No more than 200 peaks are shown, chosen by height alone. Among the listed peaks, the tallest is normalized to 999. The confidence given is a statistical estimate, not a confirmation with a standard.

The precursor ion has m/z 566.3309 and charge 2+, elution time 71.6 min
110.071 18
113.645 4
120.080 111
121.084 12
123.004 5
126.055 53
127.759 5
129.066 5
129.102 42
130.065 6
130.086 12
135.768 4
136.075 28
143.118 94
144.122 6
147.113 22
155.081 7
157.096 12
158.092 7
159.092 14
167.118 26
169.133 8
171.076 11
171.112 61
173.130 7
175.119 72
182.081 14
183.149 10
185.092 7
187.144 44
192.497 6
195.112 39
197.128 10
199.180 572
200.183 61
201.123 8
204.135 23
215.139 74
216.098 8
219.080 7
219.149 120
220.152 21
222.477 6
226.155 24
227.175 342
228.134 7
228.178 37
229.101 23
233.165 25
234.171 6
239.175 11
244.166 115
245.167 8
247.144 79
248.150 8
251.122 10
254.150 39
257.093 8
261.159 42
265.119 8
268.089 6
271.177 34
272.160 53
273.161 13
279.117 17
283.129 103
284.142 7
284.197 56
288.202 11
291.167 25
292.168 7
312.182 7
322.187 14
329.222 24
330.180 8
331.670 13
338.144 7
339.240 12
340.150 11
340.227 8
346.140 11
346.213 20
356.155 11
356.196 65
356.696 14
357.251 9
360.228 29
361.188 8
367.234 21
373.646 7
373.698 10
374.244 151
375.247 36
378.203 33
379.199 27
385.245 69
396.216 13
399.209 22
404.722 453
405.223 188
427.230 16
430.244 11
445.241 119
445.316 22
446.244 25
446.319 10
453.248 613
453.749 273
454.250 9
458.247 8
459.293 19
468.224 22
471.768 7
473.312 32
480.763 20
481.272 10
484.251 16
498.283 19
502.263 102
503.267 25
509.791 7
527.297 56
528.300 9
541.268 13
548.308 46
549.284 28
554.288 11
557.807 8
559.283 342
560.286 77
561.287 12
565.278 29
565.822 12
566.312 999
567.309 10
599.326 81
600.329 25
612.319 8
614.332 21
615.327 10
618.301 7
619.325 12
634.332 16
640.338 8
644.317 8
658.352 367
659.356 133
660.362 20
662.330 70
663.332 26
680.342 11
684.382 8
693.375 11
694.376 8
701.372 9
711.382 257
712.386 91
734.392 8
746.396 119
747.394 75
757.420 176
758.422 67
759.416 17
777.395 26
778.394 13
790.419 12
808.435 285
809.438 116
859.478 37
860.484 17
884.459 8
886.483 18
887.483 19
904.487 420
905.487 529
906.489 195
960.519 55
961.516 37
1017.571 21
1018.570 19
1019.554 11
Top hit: ILPPPSPWPK
Match probability: 99%
Alternative assignments: none in contention
Formula: C57H86N12O12
Precursor error: -1.4 ppm
Backbone bonds with an ion: 9 of 9
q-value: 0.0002
Protein's organism: Homo sapiens
Residues the ladder does not order: none
Peak annotations: 129.102 = y1-H2O | 130.086 = y1-NH3 | 147.113 = y1 | 157.096 = PS-CO internal | 159.092 = W immonium | 167.118 = PP-CO internal | 185.092 = PS internal | 195.112 = PP internal | 199.180 = a2 | 200.183 = a2 M+1 | 226.155 = y2-H2O | 227.175 = b2 | 228.178 = b2 M+1 | 244.166 = y2 | 245.167 = y2 M+1 | 284.142 = PW internal | 292.168 = PPP internal | 356.196 = y6++ | 356.696 = y6++ M+1 | 379.199 = PPPS internal | 404.722 = y7++ | 405.223 = y7++ M+1 | 430.244 = y3 | 453.248 = y8++ | 453.749 = y8++ M+1 | 454.250 = y8++ M+2 | 468.224 = PSPW internal | 509.791 = y9++ | 527.297 = y4 | 528.300 = y4 M+1 | 565.278 = PPSPW internal | 614.332 = y5 | 662.330 = PPPSPW internal | 663.332 = PPPSPW internal M+1 | 693.375 = y6-H2O | 694.376 = y6-H2O M+1 | 711.382 = y6 | 712.386 = y6 M+1 | 790.419 = y7-H2O | 808.435 = y7 | 809.438 = y7 M+1 | 887.483 = y8-H2O | 905.487 = y8 | 906.489 = y8 M+1
Another precursor seems to contribute: IIFVVGGPGSGK, charge 2, m/z 565.83; its peaks: 204.135 = y2 | 291.167 = y3 | 374.244 = b3 | 445.241 = y5 | 473.312 = b4 | 502.263 = y6 | 559.283 = y7 | 658.352 = y8 | 757.420 = y9 | 904.487 = y10 | 1017.571 = y11

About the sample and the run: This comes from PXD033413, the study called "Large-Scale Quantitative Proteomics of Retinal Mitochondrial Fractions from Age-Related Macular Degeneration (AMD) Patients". The sample under study is from Homo sapiens. The digestion used trypsin. For these measurements the instrument was Orbitrap Fusion Lumos.